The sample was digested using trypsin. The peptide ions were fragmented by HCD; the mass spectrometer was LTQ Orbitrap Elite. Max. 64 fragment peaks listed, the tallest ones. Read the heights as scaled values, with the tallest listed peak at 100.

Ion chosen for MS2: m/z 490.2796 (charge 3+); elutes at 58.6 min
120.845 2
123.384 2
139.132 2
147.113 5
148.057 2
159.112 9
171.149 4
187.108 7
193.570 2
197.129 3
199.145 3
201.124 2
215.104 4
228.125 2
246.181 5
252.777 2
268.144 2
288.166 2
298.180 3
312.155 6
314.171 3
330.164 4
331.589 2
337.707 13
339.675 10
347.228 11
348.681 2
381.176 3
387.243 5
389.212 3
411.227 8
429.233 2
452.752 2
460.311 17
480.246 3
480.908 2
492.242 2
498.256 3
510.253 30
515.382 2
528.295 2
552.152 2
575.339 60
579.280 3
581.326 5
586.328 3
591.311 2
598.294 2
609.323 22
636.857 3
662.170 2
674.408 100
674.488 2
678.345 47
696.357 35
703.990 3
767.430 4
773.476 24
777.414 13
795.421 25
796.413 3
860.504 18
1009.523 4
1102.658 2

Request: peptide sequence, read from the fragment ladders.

Precursor m/z 490.2796 at 3+ works out to 1467.817 Da neutral mass.

For the y series, read from the C-terminus and start from water plus a proton (19.018):
y1 147.113: +128.095 = K
y2 246.181: +99.068 = V
y3 347.228: +101.047 = T
y4 460.311: +113.083 = L/I
y5 575.339: +115.028 = D
y6 674.408: +99.069 = V
y7 773.476: +99.068 = V
y8 860.504: +87.028 = S
How far from the last y ion to MH+? 608.32 = a gap that this step does not resolve

b-ion ladder, read starting at the N-terminus, from a single proton (1.007):
b2 197.129: +196.122 = a gap consistent with P + V
b3 298.180: +101.051 = T
b5 510.253: +212.073 = a gap consistent with D + P
b6 609.323: +99.070 = V
b7 696.357: +87.034 = S
b8 795.421: +99.064 = V
b10 1009.523: +214.102 = a gap consistent with D + V

That gives <gap 196.122>T<gap 212.073>VSVVDLTVK; these steps do not settle the rest. L = Leu or Ile.

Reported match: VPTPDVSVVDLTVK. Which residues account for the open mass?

Gap 196.122 -> VP (196.121)
Gap 212.073 -> PD (212.080)
Total: 1467.818 Da calculated, 1467.817 Da from the precursor.

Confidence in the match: 0.98
Annotation: 147.113 y1 | 159.112 int(VS-CO) | 171.149 int(VV-CO) | 187.108 int(VS) | 197.129 b2 | 199.145 int(VV) | 201.124 int(TV) | 215.104 int(DV) | 246.181 y2 | 298.180 b3 | 312.155 int(PDV) | 314.171 int(VVD) | 330.164 int(DLT) | 337.707 y6^2+ | 347.228 y3 | 387.243 y7^2+ | 429.233 int(VDLT) | 460.311 y4 | 492.242 b5-H2O | 498.256 int(PDVSV) | 510.253 b5 | 575.339 y5 | 581.326 a6 | 586.328 y11^2+ | 591.311 b6-H2O | 609.323 b6 | 636.857 y12^2+ | 674.408 y6 | 678.345 b7-H2O | 696.357 b7 | 767.430 a8 | 773.476 y7 | 777.414 b8-H2O | 795.421 b8 | 860.504 y8 | 1009.523 b10